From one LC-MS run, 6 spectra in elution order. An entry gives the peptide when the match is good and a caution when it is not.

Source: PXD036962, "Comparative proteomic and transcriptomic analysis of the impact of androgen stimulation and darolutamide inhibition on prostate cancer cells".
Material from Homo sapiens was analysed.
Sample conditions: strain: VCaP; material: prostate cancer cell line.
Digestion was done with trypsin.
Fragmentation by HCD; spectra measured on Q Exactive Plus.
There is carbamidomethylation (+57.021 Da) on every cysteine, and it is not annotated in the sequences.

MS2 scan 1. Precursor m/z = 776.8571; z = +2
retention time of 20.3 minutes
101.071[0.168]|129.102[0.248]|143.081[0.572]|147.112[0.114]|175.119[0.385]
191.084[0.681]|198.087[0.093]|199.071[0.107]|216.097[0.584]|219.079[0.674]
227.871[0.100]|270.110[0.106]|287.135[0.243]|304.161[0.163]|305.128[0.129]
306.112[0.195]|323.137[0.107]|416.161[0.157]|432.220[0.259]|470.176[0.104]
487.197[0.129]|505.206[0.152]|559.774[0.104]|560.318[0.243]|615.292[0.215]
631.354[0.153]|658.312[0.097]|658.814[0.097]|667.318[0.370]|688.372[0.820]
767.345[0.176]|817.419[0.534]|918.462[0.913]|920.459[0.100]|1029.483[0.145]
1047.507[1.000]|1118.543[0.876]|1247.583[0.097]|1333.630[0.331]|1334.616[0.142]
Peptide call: SMSQAETEGAKQER isolated at M+1 (99%)
Elemental formula: C60H102N20O26S; Monoisotopic mass: 1550.6995 Da; Matched intensity: 83%; Cleavages seen: 12 of 13; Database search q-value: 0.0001; From protein: GRIP and coiled-coil domain-containing protein 2 (GCC2, Q8IWJ2); Neutral mass: 1551.700 Da (M+1 peak); Order taken from the database: S1-M2
Marked peaks:
- imm Q, 101.071
- y1, 175.119
- a2, 191.084
- SQ-H2O internal, 198.087
- SQ internal, 216.097
- b2, 219.079
- y2-NH3, 287.135
- y2, 304.161
- b3, 306.112
- b4-H2O, 416.161
- y3, 432.220
- b5-H2O, 487.197
- b5, 505.206
- y10(2+), 559.774
- y4, 560.318
- y11-NH3(2+), 615.292
- y5, 631.354
- y12-H2O(2+), 658.312
- y12-H2O(2+) M+1, 658.814
- y12(2+), 667.318
- y6, 688.372
- precursor-H2O(2+), 767.345
- y7, 817.419
- y8, 918.462
- y9, 1047.507
- y10, 1118.543
- y12, 1333.630

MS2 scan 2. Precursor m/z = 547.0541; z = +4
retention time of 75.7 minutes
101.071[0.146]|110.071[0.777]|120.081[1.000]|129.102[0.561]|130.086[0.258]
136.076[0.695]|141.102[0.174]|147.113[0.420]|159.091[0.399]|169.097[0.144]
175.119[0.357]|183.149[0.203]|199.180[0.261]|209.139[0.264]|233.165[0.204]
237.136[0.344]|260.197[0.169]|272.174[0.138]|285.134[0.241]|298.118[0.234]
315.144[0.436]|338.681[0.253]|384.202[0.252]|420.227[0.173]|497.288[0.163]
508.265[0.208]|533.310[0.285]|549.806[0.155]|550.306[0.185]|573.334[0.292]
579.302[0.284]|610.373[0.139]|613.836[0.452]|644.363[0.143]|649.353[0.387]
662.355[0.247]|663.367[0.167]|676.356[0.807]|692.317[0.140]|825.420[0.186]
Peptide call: HVAELLINHAQAPIPAWFR isolated at M+2 (99%)
Elemental formula: C103H155N29O24; Monoisotopic mass: 2182.1800 Da; Matched intensity: 51%; Cleavages seen: 8 of 18; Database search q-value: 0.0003; From protein: Unhealthy ribosome biogenesis protein 2 homolog (URB2, Q14146); Neutral mass: 2184.187 Da (M+2 peak); Order taken from the database: H1-V2, A3-A10, P13-I14, W17-F18
Marked peaks:
- imm Q, 101.071
- imm H, 110.071
- imm F, 120.081
- AP-CO internal, 141.102
- imm W, 159.091
- AP internal, 169.097
- y1, 175.119
- a2, 209.139
- b2, 237.136
- y5(2+), 338.681
- y3, 508.265
- b10(2+), 549.806
- b10(2+) M+1, 550.306
- y4, 579.302
- b11(2+), 613.836
- b12(2+), 649.353
- y5, 676.356

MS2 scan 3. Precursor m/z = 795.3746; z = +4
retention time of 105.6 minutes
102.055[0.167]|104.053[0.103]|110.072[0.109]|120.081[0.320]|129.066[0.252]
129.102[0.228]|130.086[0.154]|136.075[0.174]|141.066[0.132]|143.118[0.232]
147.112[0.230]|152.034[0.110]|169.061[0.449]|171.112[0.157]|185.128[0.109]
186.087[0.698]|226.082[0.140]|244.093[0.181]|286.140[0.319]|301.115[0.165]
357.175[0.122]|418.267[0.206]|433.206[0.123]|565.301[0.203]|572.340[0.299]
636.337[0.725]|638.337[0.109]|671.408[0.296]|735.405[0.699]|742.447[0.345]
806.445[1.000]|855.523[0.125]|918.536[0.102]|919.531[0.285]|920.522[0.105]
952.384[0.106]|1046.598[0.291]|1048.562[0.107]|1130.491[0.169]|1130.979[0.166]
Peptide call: GQDMETEAHQNKLEEM(diox)INELAVAM(ox)TAVK (20%); GQDM(diox)ETEAHQNKLEEMINELAVAM(ox)TAVK (15%)
Localization is not certain.
Neutral mass: 3177.469 Da
Marked peaks for the leading candidate:
- imm E, 102.055
- imm M, 104.053
- imm H, 110.072
- y1-H2O, 129.102
- y1-NH3, 130.086
- AV-CO internal, 143.118
- y1, 147.112
- b2-NH3, 169.061
- AV internal, 171.112
- LA internal, 185.128
- b2, 186.087
- QD internal, 244.093
- b3, 301.115
- INE internal, 357.175
- y4, 418.267
- y5, 565.301
- y6-CH4SO, 572.340
- y6, 636.337
- y7-CH4SO, 671.408
- y7, 735.405
- y8-CH4SO, 742.447
- y8, 806.445
- y9-CH4SO, 855.523
- y9, 919.531
- b16(2+), 952.384
- y10, 1048.562
- b19(2+), 1130.491

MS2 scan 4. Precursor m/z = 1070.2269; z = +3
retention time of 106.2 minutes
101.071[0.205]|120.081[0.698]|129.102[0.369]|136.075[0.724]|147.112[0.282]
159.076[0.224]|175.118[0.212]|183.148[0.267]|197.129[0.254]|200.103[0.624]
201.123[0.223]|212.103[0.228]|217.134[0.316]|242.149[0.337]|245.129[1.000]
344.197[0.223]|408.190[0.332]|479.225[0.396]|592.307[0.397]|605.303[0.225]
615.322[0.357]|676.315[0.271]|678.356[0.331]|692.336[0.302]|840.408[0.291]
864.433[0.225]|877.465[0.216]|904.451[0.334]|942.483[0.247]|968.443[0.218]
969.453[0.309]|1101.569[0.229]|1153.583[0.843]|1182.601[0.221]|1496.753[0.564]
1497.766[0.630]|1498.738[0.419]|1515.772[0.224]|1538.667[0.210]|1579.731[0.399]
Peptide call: GAALSQTTEFLPFYALPFVPNPMVHPSFK isolated at M+2 (60%)
Neutral mass: 3207.659 Da (M+2 peak)
Marked peaks:
- a2, 101.071
- imm F, 120.081
- y1-H2O, 129.102
- imm Y, 136.075
- y1, 147.112
- b3, 200.103
- PFV internal, 344.197
- PFY internal, 408.190
- PFYA internal, 479.225
- PFYAL internal, 592.307
- y5, 615.322
- y8, 942.483
- b11-H2O, 1101.569
- y10, 1153.583
- y13, 1496.753
- y13 M+1, 1497.766

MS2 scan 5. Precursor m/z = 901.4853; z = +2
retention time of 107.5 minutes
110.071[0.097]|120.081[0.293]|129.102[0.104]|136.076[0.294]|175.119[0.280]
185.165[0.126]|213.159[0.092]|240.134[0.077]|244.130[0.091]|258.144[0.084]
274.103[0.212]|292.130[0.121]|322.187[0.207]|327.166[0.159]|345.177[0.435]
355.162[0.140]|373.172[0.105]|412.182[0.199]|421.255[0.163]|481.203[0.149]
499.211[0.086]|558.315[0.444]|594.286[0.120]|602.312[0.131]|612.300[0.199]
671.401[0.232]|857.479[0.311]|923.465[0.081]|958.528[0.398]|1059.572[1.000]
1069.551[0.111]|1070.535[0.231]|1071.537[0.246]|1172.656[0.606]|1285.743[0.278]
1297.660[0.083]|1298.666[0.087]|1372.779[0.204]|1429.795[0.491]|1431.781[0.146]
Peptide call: TN(deam)GVGSLITTWIHVFR (95%)
Elemental formula: C83H128N22O23; Monoisotopic mass: 1800.9523 Da; Matched intensity: 74%; Cleavages seen: 13 of 15; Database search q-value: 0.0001; From protein: Sulfate transporter (SLC26A2, P50443); Neutral mass: 1800.956 Da; Order taken from the database: T1-G3
Marked peaks:
- imm H, 110.071
- imm F, 120.081
- y1, 175.119
- GSL-H2O internal, 240.134
- VGS internal, 244.130
- GSL internal, 258.144
- b3, 274.103
- y2, 322.187
- a4, 345.177
- b4-H2O, 355.162
- b4, 373.172
- b5-H2O, 412.182
- y3, 421.255
- b6-H2O, 499.211
- y4, 558.315
- b7-H2O, 612.300
- y5, 671.401
- y6, 857.479
- y7, 958.528
- y8, 1059.572
- y9, 1172.656
- y10, 1285.743
- y11, 1372.779
- y12, 1429.795

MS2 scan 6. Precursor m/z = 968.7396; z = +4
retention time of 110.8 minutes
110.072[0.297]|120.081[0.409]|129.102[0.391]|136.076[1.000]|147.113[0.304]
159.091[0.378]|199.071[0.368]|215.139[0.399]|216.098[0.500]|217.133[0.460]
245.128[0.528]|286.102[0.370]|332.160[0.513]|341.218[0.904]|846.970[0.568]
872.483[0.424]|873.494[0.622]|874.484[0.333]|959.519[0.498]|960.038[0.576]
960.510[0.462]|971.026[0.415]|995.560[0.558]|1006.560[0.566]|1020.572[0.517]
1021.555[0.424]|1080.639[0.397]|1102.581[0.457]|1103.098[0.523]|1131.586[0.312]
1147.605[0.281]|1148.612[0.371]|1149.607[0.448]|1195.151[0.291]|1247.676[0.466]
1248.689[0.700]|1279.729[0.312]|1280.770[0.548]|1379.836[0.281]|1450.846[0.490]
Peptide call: DTSPGSAYQEGGGLYALGLIHAN(deam)HGGDIIDYLLNQLK (30%); DTSPGSAYQEGGGLYALGLIHANHGGDIIDYLLNQLK isolated at M+1 (20%)
Either deamidation, or the instrument picked a heavier isotope.
Neutral mass: 3870.929 Da
Marked peaks for the leading candidate:
- imm H, 110.072
- y1-H2O, 129.102
- imm Y, 136.076
- y1, 147.113
- b2-H2O, 199.071
- b3-H2O, 286.102
- y8, 1006.560
- y20(2+), 1103.098
- y22(2+), 1195.151